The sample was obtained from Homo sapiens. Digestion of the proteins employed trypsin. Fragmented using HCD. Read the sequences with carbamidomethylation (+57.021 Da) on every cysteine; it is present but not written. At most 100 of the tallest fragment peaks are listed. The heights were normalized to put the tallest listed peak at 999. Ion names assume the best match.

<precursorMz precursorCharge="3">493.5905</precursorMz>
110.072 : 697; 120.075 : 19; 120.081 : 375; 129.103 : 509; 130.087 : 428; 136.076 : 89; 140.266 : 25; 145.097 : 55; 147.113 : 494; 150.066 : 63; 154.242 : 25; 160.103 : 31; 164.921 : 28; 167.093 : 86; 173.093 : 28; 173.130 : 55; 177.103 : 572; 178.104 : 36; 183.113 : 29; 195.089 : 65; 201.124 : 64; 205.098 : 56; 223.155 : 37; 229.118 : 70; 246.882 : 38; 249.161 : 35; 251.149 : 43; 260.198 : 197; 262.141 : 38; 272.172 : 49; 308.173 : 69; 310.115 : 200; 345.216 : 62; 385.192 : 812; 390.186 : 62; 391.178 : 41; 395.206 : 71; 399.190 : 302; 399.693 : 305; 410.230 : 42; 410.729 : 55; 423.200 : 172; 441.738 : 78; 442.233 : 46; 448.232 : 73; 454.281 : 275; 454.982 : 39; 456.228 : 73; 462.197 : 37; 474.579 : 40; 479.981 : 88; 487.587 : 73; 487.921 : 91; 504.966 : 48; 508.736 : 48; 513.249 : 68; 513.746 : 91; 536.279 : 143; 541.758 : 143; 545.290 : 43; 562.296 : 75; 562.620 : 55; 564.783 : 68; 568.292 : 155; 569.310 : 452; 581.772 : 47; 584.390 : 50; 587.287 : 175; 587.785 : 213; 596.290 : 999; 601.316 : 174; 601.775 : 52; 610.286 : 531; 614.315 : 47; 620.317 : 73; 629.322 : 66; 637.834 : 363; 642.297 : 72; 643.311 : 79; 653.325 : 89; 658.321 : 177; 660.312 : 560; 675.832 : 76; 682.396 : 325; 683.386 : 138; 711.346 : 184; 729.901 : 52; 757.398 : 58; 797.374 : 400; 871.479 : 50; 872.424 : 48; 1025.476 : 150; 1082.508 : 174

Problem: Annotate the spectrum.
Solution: 147.113 is y1 +K | 260.198 is y2 +I | 454.281 is y4 +GH | 569.310 is y5 +N(deam) | 682.396 is y6 +L | 410.230 is y7^2 +H | 637.834 is y11^2 | 205.098 is b2 +GF | 448.232 is b4 +SR | 545.290 is b5 +P | 660.312 is b6 +D | 797.374 is b7 +H | 399.190 is b7^2 | 1025.476 is b9 +LN(deam) | 513.249 is b9^2 | 1082.508 is b10 +G | 541.758 is b10^2 | 610.286 is b11^2 +H | 129.103 is y1-H2O | 130.087 is y1-NH3 | 629.322 is y11-NH3^2 | 642.297 is b6-H2O | 390.186 is b7-H2O^2 | 601.775 is b11-NH3^2 | 658.321 is b12-NH3^2 | 177.103 is a2 | 487.587 is precursor-H2O^3 | 487.921 is precursor-NH3^3 | 167.093 is GH-CO internal | 195.089 is GH internal | 201.124 is LN(deam)-CO internal | 229.118 is LN(deam) internal | 308.173 is GHI internal | 310.115 is N(deam)GH internal | 423.200 is HLN(deam)G internal | 110.072 is H immonium | 120.081 is F immonium | 399.693 is b7^2 isotope

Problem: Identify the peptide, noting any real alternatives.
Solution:
1. GFSRPDHLN(deam)GHIK: firm